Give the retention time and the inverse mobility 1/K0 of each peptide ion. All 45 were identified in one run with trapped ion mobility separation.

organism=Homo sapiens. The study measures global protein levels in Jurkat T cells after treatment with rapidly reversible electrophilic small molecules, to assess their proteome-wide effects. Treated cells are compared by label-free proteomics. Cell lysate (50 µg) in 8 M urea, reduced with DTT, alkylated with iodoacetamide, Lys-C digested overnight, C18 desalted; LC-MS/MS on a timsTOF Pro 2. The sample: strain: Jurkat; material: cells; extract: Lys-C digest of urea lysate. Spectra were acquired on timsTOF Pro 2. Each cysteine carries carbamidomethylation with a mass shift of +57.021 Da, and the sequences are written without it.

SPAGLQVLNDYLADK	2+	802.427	40.8	1.054
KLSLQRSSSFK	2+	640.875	18.6	0.951
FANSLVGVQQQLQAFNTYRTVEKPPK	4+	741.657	37.8	0.936
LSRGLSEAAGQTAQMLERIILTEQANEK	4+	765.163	46.6	0.999
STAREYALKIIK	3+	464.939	39.8	0.770
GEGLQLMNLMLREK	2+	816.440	40.1	1.124
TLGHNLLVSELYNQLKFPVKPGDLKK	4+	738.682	39.5	0.974
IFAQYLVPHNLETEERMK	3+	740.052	33.5	1.001
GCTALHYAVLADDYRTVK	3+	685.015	29.4	0.961
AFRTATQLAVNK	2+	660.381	22.0	0.984
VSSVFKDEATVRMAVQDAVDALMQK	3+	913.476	50.3	1.031
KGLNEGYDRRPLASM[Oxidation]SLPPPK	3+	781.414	23.6	1.000
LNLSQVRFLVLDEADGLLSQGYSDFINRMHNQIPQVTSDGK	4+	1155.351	56.6	1.225
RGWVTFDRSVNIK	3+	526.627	28.4	0.850
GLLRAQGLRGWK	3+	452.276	25.8	0.788
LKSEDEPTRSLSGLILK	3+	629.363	30.6	0.889
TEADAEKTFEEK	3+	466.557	18.9	0.831
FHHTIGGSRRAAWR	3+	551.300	15.1	0.831
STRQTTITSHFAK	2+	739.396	17.8	0.989
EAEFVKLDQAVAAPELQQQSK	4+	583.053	30.8	0.885
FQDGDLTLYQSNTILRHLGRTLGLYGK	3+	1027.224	43.9	1.189
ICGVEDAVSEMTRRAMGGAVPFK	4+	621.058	41.3	0.872
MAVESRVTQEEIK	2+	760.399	22.3	1.056
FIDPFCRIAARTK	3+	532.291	31.0	0.808
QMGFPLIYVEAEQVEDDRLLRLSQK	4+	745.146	45.3	0.986
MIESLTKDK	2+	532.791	19.5	0.882
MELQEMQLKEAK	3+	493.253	26.1	0.812
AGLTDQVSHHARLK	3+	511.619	19.2	0.808
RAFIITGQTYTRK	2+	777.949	22.8	1.044
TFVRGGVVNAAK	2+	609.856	20.0	0.963
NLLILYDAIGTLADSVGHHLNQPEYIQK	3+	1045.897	53.2	1.118
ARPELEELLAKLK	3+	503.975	37.7	0.829
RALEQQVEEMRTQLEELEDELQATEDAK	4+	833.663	47.5	1.015
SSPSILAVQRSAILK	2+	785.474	31.1	1.078
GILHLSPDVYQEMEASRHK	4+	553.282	30.8	0.814
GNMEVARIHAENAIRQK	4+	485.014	21.2	0.783
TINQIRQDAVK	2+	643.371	19.2	0.950
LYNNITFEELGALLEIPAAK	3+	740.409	54.6	1.013
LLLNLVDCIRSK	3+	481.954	38.0	0.775
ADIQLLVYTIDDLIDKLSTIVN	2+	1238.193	56.8	1.271
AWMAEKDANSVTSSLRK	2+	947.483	26.1	1.212
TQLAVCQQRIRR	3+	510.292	18.3	0.784
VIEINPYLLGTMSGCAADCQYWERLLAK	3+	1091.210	49.8	1.080
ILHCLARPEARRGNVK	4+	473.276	15.8	0.785
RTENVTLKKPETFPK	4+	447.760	20.0	0.816